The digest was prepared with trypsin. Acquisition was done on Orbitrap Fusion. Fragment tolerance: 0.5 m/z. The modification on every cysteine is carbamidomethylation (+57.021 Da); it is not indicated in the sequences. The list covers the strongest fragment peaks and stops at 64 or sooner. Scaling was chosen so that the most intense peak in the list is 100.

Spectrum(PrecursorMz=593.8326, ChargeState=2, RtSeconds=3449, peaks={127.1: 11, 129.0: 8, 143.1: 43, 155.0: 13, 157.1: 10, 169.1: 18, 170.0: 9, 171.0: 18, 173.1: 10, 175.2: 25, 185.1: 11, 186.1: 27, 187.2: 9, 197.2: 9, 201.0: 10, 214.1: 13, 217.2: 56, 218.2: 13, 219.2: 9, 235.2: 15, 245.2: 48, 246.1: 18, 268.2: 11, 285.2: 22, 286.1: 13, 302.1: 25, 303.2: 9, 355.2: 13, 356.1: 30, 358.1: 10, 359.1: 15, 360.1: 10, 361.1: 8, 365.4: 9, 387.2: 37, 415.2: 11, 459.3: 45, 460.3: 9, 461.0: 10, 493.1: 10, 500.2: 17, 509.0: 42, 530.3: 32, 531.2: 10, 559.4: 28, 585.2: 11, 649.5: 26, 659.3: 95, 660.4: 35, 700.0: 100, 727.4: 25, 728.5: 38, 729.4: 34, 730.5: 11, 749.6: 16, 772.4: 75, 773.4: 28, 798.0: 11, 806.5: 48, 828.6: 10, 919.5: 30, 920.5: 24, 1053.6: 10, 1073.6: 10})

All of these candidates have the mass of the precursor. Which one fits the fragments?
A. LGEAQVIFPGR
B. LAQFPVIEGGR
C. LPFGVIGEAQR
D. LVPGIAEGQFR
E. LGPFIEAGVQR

LGPFIEAGVQR (E). b and y ions with a match: 4 for A, 6 for B, 7 for C, 2 for D and 14 for E.

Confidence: 0.99
Fragment ions: a2+ (143.1); y1-H2O+ (157.1); b2+ (171.0); y1+ (175.2); b3+ (268.2); y2-H2O+ (285.2); y2+ (303.2); y7++ or a4+ (387.2); b4+ (415.2); y4+ (459.3); y4+ isotope (460.3); y9++ (509.0); y5+ (530.3); y5+ isotope (531.2); y6+ (659.3); y6+ isotope (660.4); b7+ (728.5); y7+ (772.4); y7+ isotope (773.4); y8+ (919.5); y10+ (1073.6)